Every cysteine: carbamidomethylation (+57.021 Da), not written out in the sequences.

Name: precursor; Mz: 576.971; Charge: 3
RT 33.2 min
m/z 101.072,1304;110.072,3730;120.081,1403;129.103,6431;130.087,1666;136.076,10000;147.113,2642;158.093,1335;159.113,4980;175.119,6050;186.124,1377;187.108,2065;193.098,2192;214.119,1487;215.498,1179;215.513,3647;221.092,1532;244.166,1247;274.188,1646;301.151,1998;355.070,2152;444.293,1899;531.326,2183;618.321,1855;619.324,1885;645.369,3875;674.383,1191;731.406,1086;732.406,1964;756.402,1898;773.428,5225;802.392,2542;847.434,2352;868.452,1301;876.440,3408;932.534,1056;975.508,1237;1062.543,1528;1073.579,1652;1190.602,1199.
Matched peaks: 175.119 is y1 +R; 274.188 is y2 +V; 444.293 is y4 +GI; 531.326 is y5 +S; 645.369 is y6 +N; 773.428 is y7 +Q; 1073.579 is y11; 187.108 is b2 +SV; 301.151 is b3 +N; 158.093 is y1-NH3; 756.402 is y7-NH3; 159.113 is a2; 214.119 is internal-GGV; 101.072 is immonium Q
Rank 1: SVNVNAASGGVQNSGIVR, confident
Formula: C70H121N25O26 | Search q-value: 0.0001 | Precursor neutral mass: 1727.891 Da

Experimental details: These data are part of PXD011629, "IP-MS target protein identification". Recorded for this sample: material: SDS-PAGE gel band of immunoprecipitate; treatment: immunoprecipitation with monoclonal antibody; extract: antibody pull-down, in-gel digest. Digestion was done with trypsin. Fragmentation used: HCD.